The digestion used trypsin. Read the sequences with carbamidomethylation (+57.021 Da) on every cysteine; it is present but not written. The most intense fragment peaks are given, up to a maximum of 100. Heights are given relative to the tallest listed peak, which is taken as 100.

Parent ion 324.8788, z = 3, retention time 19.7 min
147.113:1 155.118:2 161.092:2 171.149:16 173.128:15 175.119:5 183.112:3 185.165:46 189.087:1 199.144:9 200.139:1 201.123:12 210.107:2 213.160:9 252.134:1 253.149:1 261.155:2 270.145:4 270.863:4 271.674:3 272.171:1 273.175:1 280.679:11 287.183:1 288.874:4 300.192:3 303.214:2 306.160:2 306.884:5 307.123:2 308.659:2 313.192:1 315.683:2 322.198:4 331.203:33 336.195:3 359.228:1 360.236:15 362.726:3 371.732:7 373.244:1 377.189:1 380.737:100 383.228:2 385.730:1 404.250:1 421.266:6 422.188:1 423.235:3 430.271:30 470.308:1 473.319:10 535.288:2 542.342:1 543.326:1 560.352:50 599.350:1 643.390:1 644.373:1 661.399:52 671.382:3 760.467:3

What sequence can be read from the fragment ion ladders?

The 3+ precursor at m/z 324.8788 corresponds to a neutral mass of 971.615 Da.

y series from the C-terminal end, starting value H2O + H+ (19.018):
y1 175.119: +156.101 = R
y2 303.214: +128.095 = K
y3 360.236: +57.022 = G
y4 473.319: +113.083 = L/I
y5 560.352: +87.033 = S
y6 661.399: +101.047 = T
y7 760.467: +99.068 = V
Remainder from the last y ion to MH+: 212.15 = a gap (could be L/I + V, in either order)

That gives <gap 212.15>VTSLGKR; these steps do not settle the rest. Leu and Ile weigh the same, so both are written L.

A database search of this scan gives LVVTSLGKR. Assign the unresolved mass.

212.15: LV, 212.152 by calculation
Peptide mass: 971.613 Da (calculated).

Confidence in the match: 99%
Annotated peaks:
380.737 y7(2+)
661.399 y6
560.352 y5
185.165 a2
331.203 y6(2+)
430.271 y8(2+)
171.149 VV-28 internal
360.236 y3
173.128 VT-28 internal
201.123 VT internal
280.679 y5(2+)
473.319 y4
213.160 b2
199.144 VV internal
371.732 y7-18(2+)
421.266 y8-18(2+)
175.119 y1
322.198 y6-18(2+)
271.674 y5-18(2+)
300.192 VVT internal
760.467 y7
183.112 VT-18 internal
303.214 y2
161.092 TS-28 internal
189.087 TS internal
543.326 y5-17
643.390 y6-18
287.183 y8(3+)
542.342 y5-18
644.373 y6-17